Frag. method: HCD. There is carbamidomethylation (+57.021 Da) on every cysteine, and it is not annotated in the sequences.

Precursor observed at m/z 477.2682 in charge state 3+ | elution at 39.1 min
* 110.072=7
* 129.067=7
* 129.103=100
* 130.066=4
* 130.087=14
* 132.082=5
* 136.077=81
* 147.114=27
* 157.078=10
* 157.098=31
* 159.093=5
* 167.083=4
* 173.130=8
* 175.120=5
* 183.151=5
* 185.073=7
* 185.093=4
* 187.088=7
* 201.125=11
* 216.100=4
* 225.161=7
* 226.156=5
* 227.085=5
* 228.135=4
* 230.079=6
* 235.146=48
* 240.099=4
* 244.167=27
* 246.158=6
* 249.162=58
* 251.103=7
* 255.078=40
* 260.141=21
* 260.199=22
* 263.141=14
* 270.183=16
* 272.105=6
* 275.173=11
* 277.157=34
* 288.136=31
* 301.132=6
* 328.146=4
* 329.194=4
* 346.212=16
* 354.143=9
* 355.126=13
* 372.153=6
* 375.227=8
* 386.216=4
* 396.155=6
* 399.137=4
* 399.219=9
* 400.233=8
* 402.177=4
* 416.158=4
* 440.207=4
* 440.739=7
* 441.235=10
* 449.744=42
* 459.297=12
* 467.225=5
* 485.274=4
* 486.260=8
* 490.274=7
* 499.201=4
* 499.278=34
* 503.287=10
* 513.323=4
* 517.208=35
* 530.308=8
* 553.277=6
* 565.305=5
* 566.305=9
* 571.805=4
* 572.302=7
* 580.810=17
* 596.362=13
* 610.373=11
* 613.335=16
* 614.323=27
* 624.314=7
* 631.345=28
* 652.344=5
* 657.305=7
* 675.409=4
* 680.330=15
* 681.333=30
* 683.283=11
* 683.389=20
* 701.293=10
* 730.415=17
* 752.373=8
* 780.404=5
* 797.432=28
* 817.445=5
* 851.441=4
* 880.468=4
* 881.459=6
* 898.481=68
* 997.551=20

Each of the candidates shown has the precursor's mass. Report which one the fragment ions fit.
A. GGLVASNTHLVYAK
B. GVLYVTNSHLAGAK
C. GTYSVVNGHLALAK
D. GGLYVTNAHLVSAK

Answer: B

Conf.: 99%
Fragment ions: {"147.11": "y1", "275.17": "y3", "346.21": "y4", "459.30": "y5", "596.36": "y6", "683.39": "y7", "797.43": "y8", "399.22": "y8^2+", "898.48": "y9", "449.74": "y9^2+", "997.55": "y10", "499.28": "y10^2+", "580.81": "y11^2+", "157.10": "b2", "270.18": "b3", "486.26": "b9^2+", "130.09": "y1-NH3", "201.13": "y2-NH3", "780.40": "y8-NH3", "880.47": "y9-H2O", "881.46": "y9-NH3", "440.74": "y9-H2O^2+", "441.24": "y9-NH3^2+", "490.27": "y10-H2O^2+", "571.81": "y11-H2O^2+", "572.30": "y11-NH3^2+", "129.10": "a2", "129.07": "int. AG", "216.10": "int. TN", "235.15": "int. YV-CO", "249.16": "int. LY-CO", "263.14": "int. YV", "277.16": "int. LY", "110.07": "imm(H)", "136.08": "imm(Y)"}